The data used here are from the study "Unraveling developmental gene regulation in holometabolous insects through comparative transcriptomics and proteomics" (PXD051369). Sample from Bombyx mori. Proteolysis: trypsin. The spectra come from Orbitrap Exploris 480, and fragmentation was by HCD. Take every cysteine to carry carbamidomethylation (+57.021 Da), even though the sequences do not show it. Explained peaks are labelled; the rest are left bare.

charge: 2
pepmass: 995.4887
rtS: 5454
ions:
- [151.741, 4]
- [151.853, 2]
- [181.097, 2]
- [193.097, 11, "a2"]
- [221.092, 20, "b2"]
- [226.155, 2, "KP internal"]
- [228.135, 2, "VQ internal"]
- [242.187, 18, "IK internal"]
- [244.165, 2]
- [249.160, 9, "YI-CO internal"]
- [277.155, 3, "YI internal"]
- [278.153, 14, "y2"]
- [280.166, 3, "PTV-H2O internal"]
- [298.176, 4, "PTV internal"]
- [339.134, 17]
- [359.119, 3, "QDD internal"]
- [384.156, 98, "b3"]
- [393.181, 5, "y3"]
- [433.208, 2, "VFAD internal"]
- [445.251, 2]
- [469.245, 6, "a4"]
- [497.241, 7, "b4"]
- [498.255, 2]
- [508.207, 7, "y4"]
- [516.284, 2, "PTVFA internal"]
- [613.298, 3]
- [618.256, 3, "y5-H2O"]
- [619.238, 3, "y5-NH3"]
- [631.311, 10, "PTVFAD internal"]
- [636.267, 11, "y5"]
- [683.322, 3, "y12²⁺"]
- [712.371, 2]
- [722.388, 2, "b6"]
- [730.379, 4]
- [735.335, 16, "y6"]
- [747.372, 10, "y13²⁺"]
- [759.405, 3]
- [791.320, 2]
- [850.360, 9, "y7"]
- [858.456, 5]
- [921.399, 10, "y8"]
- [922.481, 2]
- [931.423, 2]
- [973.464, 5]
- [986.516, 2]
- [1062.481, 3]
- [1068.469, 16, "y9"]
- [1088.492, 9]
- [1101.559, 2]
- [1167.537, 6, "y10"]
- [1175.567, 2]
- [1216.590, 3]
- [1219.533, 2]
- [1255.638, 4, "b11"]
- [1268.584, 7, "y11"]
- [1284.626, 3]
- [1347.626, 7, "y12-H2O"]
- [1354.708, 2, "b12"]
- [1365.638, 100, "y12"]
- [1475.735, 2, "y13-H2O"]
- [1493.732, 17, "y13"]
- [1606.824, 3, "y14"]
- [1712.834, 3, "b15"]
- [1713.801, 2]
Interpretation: GYYIKPTVFADVQDDMK (very high)
PTMs: none | Molecular formula: C91H136N20O28S | Theoretical neutral mass: 1988.9554 Da | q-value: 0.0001 | From protein: Mitochondrial aldehyde dehydrogenase (692889, Q2F5Y9) | Location: 365-381 | Order not shown by the fragments: G1-Y2, M16-K17